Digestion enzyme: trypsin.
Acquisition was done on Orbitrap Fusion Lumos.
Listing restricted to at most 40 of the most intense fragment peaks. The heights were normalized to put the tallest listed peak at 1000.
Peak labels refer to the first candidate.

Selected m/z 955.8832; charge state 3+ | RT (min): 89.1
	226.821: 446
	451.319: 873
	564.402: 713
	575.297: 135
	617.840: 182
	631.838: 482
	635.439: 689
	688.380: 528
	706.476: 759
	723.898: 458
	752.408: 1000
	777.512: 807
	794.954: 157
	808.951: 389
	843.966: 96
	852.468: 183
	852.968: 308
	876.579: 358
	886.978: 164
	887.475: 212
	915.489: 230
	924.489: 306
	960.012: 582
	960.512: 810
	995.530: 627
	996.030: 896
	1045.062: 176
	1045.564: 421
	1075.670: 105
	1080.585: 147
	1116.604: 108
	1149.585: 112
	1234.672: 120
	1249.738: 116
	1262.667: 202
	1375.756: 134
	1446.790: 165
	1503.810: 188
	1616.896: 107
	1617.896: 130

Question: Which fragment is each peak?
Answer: 451.319 (y1); 564.402 (y2); 635.439 (y3); 706.476 (y4); 777.512 (y5); 876.579 (y6); 1075.670 (y9); 1249.738 (y11); 1149.585 (b7); 575.297 (b7^2); 1262.667 (b8); 631.838 (b8^2); 1375.756 (b9); 688.380 (b9^2); 1446.790 (b10); 723.898 (b10^2); 1503.810 (b11); 752.408 (b11^2); 1616.896 (b12); 808.951 (b12^2); 852.468 (b13^2); 924.489 (b15^2); 960.012 (b16^2); 995.530 (b17^2); 1045.062 (b18^2); 1080.585 (b19^2); 886.978 (b14-18^2); 887.475 (b14-17^2); 915.489 (b15-18^2); 1234.672 (a8); 852.968 (b13^2 isotope); 960.512 (b16^2 isotope); 996.030 (b17^2 isotope); 1045.564 (b18^2 isotope); 1617.896 (b12 isotope)

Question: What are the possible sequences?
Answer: {"(tmtpro)-RLMEEEGILAGISSGAAVAAALK(tmtpro)": "99%"}

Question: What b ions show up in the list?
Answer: b7, b8, b9, b10, b11, b12, b13, b15, b16, b17, b18 and b19.

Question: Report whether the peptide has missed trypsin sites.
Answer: It contains 1, located after R1.

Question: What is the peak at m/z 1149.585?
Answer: m/z 1149.585 is due to b7, that is, the first 7 residues (RLMEEEG), charge 1+.

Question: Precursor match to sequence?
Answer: A theoretical m/z of 955.8836 puts the error at -0.4 ppm.